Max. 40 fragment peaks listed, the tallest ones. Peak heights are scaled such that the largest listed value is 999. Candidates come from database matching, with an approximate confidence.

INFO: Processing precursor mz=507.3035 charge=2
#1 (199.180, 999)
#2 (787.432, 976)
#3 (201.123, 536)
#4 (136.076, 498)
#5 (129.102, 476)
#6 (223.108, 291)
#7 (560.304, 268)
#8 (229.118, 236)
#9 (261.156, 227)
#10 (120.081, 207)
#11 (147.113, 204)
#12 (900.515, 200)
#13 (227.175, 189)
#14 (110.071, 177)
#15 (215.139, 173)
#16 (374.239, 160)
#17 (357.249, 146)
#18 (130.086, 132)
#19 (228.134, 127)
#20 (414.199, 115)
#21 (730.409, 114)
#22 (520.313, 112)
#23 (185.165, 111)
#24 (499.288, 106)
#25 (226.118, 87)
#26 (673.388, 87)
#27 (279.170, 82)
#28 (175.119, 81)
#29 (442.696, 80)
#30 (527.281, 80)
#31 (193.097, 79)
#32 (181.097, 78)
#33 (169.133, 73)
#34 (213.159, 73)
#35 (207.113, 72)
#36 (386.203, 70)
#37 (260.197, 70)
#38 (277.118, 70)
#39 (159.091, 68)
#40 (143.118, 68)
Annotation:
199.180,a2
787.432,y8
129.102,y1-H2O
560.304,y5
261.156,y2
147.113,y1
900.515,y9
227.175,b2
374.239,y3
130.086,y1-NH3
228.134,int LN
414.199,int GELN
730.409,y7
673.388,y6
Suggested sequence: LLGGIGELNK
Probability: 99%
Modifications: none | Chemical formula: C45H80N12O14 | Precursor error: +0.7 ppm | Intensity explained: 53% | Cleavages seen: 8 of 9 | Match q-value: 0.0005 | Neutral mass: 1012.592 Da

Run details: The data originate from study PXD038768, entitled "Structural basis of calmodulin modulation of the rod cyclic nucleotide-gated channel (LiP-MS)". Sample source (organism): Bos taurus. Rod outer segments in LiP buffer, calmodulin titration, 5 min proteinase K or water, boiled, deoxycholate, TCEP/iodoacetamide, trypsin/Lys-C, C18 cleanup; Easy-nLC 1200 C18 120 min gradient, Orbitrap Exploris 480, 41-window DIA; pooled DDA for library. Sample conditions: material: rod outer segment membranes. The digestion used trypsin. Which instrument and fragmentation? Orbitrap Exploris 480 and HCD.